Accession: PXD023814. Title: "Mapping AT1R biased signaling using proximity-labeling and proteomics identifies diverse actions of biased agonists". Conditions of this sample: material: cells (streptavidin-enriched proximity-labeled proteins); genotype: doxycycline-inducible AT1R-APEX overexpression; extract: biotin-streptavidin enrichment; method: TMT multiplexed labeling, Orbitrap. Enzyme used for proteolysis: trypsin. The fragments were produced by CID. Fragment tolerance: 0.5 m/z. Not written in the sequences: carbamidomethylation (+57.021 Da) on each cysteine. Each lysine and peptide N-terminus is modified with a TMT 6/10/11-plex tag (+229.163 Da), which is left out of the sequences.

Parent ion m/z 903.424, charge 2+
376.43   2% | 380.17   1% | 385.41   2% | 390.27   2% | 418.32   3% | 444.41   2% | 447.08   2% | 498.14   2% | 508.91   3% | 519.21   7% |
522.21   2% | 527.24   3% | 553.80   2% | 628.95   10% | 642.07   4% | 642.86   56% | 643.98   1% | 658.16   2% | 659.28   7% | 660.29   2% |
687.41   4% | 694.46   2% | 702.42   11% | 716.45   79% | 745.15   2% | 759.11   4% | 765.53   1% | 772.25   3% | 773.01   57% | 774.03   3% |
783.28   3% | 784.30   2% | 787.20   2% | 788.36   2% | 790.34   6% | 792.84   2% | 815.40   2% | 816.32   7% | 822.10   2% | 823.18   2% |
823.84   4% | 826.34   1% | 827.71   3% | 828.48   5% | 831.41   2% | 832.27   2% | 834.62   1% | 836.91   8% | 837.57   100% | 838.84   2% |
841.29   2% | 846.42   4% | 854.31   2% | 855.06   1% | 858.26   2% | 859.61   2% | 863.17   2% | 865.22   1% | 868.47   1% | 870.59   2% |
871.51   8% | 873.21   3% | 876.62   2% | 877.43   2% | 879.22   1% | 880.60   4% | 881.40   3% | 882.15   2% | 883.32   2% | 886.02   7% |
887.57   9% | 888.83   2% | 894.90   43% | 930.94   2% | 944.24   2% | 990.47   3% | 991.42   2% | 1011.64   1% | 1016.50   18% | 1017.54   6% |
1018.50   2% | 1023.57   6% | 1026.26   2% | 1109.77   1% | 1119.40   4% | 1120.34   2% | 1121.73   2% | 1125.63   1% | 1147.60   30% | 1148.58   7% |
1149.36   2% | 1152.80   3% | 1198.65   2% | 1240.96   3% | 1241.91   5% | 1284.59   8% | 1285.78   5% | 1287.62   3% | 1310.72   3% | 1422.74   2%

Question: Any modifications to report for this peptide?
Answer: No modifications to list.

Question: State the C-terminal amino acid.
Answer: Asparagine, N.

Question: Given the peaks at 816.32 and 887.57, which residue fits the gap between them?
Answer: A difference of 71.25 is observed; it matches alanine (A), residue mass 71.04.

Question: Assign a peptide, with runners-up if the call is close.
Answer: GMTPAEAEMHFLEN, confident, 99%

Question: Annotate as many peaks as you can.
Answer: 418.32 is b2, 519.21 is b3, 642.86 is b10++, 659.28 is y5, 660.29 is y5 isotope, 687.41 is b5, 716.45 is b11++, 772.25 is y6-H2O, 773.01 is b12++, 790.34 is y6, 816.32 is b6, 837.57 is b13++, 887.57 is b7, 990.47 is y8, 991.42 is y8 isotope, 1016.50 is b8, 1017.54 is b8 isotope, 1119.40 is y9, 1120.34 is y9 isotope, 1147.60 is b9, 1148.58 is b9 isotope, 1284.59 is b10, 1285.78 is b10 isotope, 1287.62 is y11

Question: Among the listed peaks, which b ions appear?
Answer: b2, b3, b5, b6, b7, b8, b9, b10, b11, b12 and b13.

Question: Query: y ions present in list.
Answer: y5, y6, y8, y9 and y11.

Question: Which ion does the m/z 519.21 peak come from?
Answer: m/z 519.21, ion b3, the first 3 residues (GMT), charge 1+.